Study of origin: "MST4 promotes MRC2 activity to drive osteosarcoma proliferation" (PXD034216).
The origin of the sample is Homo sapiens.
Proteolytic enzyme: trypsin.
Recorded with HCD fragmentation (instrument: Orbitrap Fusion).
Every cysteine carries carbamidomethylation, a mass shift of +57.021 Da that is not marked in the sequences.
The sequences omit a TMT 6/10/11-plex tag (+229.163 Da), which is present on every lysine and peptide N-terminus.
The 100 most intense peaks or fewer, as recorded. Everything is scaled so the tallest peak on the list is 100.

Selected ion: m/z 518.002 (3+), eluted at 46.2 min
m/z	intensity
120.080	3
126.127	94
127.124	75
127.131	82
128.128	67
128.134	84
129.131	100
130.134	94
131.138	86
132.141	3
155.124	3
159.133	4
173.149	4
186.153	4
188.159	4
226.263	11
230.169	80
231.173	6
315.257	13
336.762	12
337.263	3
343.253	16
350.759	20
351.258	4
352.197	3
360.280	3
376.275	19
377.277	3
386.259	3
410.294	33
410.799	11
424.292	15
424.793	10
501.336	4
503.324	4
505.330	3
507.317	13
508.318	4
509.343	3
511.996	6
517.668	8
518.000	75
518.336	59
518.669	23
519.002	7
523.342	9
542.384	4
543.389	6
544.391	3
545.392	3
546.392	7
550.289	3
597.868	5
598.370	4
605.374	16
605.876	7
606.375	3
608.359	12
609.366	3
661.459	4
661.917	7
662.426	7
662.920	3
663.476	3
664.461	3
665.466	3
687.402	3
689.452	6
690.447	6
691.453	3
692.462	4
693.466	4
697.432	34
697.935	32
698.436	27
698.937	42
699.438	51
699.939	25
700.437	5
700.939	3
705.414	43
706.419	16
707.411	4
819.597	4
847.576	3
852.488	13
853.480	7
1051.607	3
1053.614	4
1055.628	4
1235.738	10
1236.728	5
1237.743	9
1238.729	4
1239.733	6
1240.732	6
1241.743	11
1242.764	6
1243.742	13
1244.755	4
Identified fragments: 376.275 [y1], 507.317 [y2], 608.359 [y3], 705.414 [y4], 852.488 [y5], 605.374 [y6^2], 343.253 [b1], 350.759 [b2^2], 847.576 [b3], 424.292 [b3^2], 523.342 [b5^2], 687.402 [y4-H2O], 315.257 [a1], 511.996 [precursor-H2O^3], 518.000 [precursor^3], 120.080 [immonium F], 230.169 [cleaved tag], 126.127 [reporter], 127.124 [reporter], 127.131 [reporter], 128.128 [reporter], 128.134 [reporter], 129.131 [reporter], 130.134 [reporter], 131.138 [reporter], 132.141 [reporter iso1], 231.173 [cleaved tag iso1], 351.258 [b2^2 iso1], 377.277 [y1 iso1], 424.793 [b3^2 iso1], 508.318 [y2 iso1], 518.336 [precursor^3 iso1], 518.669 [precursor^3 iso2], 519.002 [precursor^3 iso3], 605.876 [y6^2 iso1], 606.375 [y6^2 iso2], 609.366 [y3 iso1], 706.419 [y4 iso1]
Best match: IKFPTMK
P(correct): 99%
Close rivals: none in contention
Mods: only the fixed ones
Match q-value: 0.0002
Protein: Neuroblast differentiation-associated protein AHNAK (AHNAK, Q09666)
Protein's organism: Homo sapiens
Measured neutral mass: 1550.984 Da